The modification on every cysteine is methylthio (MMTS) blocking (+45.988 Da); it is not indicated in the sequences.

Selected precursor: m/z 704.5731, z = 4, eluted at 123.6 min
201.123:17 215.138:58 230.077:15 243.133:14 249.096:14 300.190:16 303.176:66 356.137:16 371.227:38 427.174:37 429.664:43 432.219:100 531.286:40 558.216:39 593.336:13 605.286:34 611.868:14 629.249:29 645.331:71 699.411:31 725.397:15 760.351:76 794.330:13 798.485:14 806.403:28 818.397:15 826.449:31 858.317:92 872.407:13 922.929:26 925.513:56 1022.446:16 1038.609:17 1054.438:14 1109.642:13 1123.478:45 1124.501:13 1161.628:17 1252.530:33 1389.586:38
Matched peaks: [(303.176, "y(2) +QR"), (432.219, "y(3) +E"), (531.286, "y(4) +V"), (645.331, "y(5) +N"), (760.351, "y(6) +D"), (1022.446, "y(8) +CL"), (1123.478, "y(9) +T"), (1252.530, "y(10) +E"), (1389.586, "y(11) +H"), (872.407, "y(14)²⁺ +IIQ"), (922.929, "y(15)²⁺ +T"), (356.137, "b(3) +AM[+15.9949]H"), (427.174, "b(4) +A"), (558.216, "b(5) +M"), (629.249, "b(6) +A"), (858.317, "b(8) +ND"), (429.664, "b(8)²⁺"), (1054.438, "b(10)-H2O"), (215.138, "internal LT"), (230.077, "internal ND")]
Best hit: AM[+15.9949]HAMANDLTIIQHETCLDNVEQR
Reliability: high, 99%
Elemental formula: C114H187N35O40S4; Monoisotopic mass: 2814.2557 Da; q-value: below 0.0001; Taxon: Saccharomyces cerevisiae; Precursor neutral mass: 2814.263 Da; Residues whose order the peaks leave open: A1-H3, N7-D8, I11-Q13, C17-L18, Q23-R24

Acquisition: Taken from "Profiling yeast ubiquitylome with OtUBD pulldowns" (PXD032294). Taxon: Saccharomyces cerevisiae. Experimental condition: material: whole cell lysate, affinity pulldown eluate; medium: YPD; time: mid-exponential phase. The digestion used trypsin. Mass spectrometer used: Q Exactive.